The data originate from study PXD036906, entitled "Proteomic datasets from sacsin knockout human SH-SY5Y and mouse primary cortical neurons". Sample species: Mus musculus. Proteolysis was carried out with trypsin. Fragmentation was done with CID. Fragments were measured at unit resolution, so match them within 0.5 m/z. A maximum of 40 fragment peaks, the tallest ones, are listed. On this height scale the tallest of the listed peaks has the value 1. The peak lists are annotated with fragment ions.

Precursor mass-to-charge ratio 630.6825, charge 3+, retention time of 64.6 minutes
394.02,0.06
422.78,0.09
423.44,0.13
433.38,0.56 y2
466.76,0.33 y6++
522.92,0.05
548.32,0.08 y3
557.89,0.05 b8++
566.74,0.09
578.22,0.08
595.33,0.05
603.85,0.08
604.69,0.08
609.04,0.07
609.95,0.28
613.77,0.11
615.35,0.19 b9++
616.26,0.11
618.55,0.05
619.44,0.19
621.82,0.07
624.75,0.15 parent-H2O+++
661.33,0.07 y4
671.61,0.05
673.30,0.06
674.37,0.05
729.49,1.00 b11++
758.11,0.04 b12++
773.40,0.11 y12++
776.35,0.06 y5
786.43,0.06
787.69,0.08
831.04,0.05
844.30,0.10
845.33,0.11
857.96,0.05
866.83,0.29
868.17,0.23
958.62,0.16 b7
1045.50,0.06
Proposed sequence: [TMT6plex]-DTGIQVDRDLDGK[TMT6plex] [99%]
Formula: C74[13C]8H138N20[15N]2O28; Calculated monoisotopic mass: 1889.0260 Da; Error: -0.2 ppm; Intensity explained: 50%; Backbone bonds with an ion: 7 of 12; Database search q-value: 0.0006; Taxon: Mus musculus; Residues whose order the peaks leave open: T2-D7